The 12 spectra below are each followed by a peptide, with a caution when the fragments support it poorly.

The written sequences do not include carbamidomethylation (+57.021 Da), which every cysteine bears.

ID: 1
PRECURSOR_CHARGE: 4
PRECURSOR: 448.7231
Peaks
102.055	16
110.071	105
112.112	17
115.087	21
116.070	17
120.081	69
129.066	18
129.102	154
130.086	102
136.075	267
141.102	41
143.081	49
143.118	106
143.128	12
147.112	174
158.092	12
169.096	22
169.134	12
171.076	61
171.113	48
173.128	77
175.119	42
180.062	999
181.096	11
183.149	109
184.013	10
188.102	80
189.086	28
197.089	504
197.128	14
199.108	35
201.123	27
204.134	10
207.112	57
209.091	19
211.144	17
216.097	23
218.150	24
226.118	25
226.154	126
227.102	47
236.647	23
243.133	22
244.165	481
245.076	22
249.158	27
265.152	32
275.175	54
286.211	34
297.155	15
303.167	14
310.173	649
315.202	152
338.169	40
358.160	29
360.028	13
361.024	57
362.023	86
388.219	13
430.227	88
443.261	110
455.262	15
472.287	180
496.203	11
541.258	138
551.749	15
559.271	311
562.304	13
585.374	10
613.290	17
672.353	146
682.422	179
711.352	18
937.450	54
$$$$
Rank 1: unidentified

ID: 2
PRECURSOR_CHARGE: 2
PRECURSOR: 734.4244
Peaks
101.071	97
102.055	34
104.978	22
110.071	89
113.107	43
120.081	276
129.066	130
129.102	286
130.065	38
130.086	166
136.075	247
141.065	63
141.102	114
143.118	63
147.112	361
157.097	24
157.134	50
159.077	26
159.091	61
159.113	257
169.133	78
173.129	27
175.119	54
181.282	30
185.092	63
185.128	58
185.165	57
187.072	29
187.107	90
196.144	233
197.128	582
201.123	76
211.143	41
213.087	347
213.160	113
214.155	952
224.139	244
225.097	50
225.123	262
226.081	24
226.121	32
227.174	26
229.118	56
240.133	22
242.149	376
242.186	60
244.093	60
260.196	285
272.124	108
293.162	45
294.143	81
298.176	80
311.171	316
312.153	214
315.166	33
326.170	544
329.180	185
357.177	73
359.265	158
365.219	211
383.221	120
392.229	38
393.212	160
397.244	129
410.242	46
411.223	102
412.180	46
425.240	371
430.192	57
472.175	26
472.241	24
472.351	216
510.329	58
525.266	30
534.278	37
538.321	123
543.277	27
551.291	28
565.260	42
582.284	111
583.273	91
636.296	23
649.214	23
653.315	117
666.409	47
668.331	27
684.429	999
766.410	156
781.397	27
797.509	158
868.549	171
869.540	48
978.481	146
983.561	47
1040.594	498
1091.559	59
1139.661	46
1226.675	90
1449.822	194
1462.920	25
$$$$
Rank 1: no peptide assigned

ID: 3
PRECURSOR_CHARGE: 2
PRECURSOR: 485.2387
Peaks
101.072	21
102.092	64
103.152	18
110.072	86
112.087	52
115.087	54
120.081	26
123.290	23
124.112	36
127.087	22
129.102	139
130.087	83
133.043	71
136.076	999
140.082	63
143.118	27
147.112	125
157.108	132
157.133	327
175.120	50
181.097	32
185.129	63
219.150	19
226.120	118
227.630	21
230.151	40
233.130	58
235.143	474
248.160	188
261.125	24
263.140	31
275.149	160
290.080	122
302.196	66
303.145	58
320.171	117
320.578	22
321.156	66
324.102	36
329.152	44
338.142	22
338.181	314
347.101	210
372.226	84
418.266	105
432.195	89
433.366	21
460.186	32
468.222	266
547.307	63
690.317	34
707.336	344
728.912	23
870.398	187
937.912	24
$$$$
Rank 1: VYCEGITK (confidence 0.95)
Error: -0.9 ppm; Matched intensity: 55%; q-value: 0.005
Annotation: 129.102 = y1-H2O, 130.087 = y1-NH3, 133.043 = imm(C(cam)), 136.076 = imm(Y), 147.112 = y1, 230.151 = y2-H2O, 235.143 = a2, 248.160 = y2, 263.140 = b2, 290.080 = internal-CE, 324.102 = internal-YC, 347.101 = internal-CEG, 418.266 = y4, 460.186 = internal-CEGI, 547.307 = y5, 690.317 = y6-NH3, 707.336 = y6, 870.398 = y7

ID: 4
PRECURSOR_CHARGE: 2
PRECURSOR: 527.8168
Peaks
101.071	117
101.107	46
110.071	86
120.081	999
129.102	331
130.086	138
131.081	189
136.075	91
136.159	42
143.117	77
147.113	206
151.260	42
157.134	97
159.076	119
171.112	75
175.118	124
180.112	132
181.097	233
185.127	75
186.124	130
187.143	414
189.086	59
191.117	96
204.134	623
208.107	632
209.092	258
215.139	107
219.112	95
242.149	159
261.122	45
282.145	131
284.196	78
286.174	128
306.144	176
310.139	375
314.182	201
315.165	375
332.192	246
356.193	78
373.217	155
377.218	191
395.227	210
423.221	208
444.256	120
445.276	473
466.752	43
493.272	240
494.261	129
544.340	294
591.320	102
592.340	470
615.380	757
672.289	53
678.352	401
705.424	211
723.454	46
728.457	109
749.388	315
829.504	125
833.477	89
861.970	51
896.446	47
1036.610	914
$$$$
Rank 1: QPTLAVLQGK (confidence 0.99)
Error: +0.8 ppm; Matched intensity: 60%; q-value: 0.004
Annotation: 101.071 = a1, 101.107 = imm(K), 129.102 = y1-H2O, 130.086 = y1-NH3, 143.117 = internal-AV-CO, 147.113 = y1, 157.134 = internal-LA-CO, 171.112 = internal-AV, 185.127 = internal-LA, 186.124 = y2-H2O, 187.143 = internal-TL-CO, 204.134 = y2, 208.107 = b2-H2O, 209.092 = b2-NH3, 215.139 = internal-TL, 242.149 = internal-LQ, 284.196 = internal-LAV, 286.174 = internal-TLA, 310.139 = b3-NH3, 314.182 = y3-H2O, 315.165 = y3-NH3, 332.192 = y3, 423.221 = b4-NH3, 445.276 = y4, 493.272 = b5-H2O, 494.261 = b5-NH3, 544.340 = y5, 592.340 = b6-H2O, 615.380 = y6, 705.424 = b7-H2O, 728.457 = y7, 829.504 = y8, 833.477 = b8-H2O

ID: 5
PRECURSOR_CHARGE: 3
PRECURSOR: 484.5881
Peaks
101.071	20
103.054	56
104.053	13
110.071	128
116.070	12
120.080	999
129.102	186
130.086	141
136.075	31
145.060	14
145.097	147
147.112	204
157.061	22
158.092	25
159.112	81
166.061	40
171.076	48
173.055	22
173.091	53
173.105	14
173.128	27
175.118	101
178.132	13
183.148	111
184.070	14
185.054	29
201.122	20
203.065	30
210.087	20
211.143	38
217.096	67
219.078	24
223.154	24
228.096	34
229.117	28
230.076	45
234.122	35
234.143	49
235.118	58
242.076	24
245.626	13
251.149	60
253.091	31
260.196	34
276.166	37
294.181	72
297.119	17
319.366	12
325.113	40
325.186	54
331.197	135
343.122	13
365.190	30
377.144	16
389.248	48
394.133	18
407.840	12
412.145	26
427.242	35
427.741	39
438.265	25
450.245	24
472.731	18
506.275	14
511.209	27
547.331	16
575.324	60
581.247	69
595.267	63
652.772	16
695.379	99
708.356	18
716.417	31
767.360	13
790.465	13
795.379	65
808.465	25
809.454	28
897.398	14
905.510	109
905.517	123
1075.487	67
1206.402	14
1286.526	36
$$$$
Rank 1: unidentified

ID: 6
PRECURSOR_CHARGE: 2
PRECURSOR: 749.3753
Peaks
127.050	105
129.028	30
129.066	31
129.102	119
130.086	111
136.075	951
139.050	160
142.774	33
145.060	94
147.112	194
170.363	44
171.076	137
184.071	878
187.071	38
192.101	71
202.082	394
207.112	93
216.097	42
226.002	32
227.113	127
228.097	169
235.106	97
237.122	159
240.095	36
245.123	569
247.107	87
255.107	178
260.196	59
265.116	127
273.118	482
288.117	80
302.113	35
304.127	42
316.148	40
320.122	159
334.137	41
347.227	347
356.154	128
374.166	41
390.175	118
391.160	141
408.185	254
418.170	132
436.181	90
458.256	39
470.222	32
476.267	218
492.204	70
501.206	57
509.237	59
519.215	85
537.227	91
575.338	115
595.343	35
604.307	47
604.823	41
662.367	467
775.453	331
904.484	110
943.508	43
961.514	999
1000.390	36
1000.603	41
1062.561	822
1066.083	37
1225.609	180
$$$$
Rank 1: (-17.03)-QAPTQTEPSVELSK (confidence 0.50); else (-17.03)-QAPQTTEPSVELSK (confidence 0.15); else none of these (confidence 0.35)
Annotation (first sequence): 129.102 = y1-H2O, 130.086 = y1-NH3, 147.112 = y1, 347.227 = y3, 458.256 = y4-H2O, 476.267 = y4, 492.204 = b5-NH3, 509.237 = b5, 575.338 = y5, 662.367 = y6

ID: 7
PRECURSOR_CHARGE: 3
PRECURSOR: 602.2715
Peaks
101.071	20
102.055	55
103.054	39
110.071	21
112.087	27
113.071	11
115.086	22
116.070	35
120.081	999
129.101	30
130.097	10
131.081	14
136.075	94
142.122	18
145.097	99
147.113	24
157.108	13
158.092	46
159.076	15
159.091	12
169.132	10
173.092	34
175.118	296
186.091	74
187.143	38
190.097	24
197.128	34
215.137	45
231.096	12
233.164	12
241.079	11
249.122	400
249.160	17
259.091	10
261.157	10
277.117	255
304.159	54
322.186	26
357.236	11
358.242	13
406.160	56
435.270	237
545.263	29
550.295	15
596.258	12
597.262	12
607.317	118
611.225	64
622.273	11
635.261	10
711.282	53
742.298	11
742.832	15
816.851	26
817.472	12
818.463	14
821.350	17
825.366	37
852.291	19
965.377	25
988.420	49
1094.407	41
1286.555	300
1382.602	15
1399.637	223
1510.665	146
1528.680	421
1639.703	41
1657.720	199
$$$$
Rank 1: unassigned

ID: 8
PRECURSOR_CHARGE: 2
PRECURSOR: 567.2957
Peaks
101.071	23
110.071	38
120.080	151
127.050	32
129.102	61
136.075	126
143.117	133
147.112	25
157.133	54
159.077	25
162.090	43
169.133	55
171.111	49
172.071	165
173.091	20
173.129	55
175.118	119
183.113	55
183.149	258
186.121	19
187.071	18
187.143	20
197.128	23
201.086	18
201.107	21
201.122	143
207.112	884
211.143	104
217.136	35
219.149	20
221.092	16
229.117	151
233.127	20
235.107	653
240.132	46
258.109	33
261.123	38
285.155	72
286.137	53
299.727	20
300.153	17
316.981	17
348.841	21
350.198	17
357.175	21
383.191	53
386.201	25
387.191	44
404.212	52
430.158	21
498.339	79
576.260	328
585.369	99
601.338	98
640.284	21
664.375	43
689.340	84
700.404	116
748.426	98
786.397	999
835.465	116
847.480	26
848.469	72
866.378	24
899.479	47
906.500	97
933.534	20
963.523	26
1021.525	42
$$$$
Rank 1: SFLPIGDQEK (confidence 0.90)
Error: +0.4 ppm; Matched intensity: 61%; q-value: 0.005
Annotation: 101.071 = imm(Q), 120.080 = imm(F), 129.102 = y1-H2O, 143.117 = internal-IG-CO, 147.112 = y1, 171.111 = internal-IG, 183.149 = internal-LP-CO, 207.112 = a2, 211.143 = internal-LP, 235.107 = b2, 258.109 = internal-QE, 286.137 = internal-IGD, 383.191 = internal-PIGD, 386.201 = y3-H2O, 404.212 = y3, 430.158 = internal-GDQE, 576.260 = y5, 689.340 = y6, 786.397 = y7, 899.479 = y8

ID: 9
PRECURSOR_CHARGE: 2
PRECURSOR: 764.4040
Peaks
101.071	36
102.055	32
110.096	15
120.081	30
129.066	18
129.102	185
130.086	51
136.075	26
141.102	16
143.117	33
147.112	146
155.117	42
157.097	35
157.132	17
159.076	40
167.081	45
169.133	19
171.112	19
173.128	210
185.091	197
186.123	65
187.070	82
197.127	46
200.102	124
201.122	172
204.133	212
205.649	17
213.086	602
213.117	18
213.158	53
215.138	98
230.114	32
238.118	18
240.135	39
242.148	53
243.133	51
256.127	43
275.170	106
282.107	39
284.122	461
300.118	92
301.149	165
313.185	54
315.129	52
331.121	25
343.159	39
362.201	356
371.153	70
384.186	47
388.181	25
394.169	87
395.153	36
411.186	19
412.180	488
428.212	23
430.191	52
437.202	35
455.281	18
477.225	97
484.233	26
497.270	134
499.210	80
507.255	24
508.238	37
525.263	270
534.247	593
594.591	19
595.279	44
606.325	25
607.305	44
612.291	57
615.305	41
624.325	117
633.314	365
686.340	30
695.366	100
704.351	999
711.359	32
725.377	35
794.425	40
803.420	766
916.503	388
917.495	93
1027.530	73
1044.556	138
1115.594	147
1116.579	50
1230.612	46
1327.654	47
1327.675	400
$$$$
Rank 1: unidentified

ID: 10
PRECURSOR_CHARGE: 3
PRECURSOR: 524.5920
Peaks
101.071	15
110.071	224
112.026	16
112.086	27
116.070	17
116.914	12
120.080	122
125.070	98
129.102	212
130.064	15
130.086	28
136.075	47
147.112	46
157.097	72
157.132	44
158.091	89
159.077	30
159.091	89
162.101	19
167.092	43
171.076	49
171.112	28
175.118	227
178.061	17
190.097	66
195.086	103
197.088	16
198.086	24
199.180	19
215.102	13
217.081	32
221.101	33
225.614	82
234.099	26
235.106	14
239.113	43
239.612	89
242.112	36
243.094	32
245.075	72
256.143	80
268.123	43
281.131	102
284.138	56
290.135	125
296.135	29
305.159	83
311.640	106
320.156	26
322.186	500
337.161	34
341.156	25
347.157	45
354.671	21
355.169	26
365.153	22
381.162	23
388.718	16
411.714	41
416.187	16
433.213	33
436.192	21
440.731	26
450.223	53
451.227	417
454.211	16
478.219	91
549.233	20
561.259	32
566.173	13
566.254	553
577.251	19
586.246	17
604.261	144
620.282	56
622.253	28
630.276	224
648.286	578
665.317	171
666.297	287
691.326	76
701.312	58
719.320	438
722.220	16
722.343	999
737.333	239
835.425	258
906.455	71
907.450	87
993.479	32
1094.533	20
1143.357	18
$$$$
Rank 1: none found

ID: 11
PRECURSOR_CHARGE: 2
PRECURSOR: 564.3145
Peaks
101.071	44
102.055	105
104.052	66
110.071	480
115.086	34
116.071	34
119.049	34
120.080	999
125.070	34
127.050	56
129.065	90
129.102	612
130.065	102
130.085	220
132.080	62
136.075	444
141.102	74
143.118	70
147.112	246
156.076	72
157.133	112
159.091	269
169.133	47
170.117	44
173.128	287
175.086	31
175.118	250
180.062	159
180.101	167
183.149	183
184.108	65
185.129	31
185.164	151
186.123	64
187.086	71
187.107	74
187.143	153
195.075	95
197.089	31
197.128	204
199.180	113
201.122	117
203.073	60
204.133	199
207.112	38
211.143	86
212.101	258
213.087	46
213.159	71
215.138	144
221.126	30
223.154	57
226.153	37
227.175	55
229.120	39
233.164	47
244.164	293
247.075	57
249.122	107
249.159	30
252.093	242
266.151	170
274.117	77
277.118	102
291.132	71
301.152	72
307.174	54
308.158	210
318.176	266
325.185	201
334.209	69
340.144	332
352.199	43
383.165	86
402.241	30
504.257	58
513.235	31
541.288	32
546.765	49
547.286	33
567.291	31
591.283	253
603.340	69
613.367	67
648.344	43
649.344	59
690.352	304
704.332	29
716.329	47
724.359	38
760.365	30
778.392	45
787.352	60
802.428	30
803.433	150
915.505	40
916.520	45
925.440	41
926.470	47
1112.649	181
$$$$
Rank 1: NPLLVSWNGK (confidence 0.99)
Error: +0.8 ppm; Matched intensity: 31%; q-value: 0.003
Annotation: 129.102 = y1-H2O, 130.085 = y1-NH3, 147.112 = y1, 159.091 = imm(W), 184.108 = a2, 186.123 = y2-H2O, 187.107 = y2-NH3, 195.075 = b2-NH3, 204.133 = y2, 212.101 = b2, 301.152 = y3-NH3, 307.174 = b3-H2O, 308.158 = b3-NH3, 318.176 = y3, 325.185 = b3, 504.257 = y4, 591.283 = y5, 690.352 = y6, 803.433 = y7, 916.520 = y8

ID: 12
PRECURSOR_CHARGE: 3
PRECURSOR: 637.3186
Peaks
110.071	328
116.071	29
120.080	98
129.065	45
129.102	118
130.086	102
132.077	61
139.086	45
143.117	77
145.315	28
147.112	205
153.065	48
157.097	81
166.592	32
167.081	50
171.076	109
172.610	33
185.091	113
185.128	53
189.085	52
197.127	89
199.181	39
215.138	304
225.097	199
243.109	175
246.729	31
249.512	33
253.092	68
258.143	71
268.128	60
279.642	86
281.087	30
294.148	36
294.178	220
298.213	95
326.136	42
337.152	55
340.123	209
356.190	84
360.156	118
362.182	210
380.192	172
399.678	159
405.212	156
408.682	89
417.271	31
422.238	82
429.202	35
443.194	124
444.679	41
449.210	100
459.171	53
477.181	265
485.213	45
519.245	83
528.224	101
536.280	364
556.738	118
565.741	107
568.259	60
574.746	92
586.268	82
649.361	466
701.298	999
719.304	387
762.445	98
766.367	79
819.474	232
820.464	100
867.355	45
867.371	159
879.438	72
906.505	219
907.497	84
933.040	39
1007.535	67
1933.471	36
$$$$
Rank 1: none found

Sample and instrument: Cleaved with trypsin. For these measurements the instrument was Q Exactive. Peaks come from MaxQuant's processed lists, in which most multiply charged fragments are given as 1+.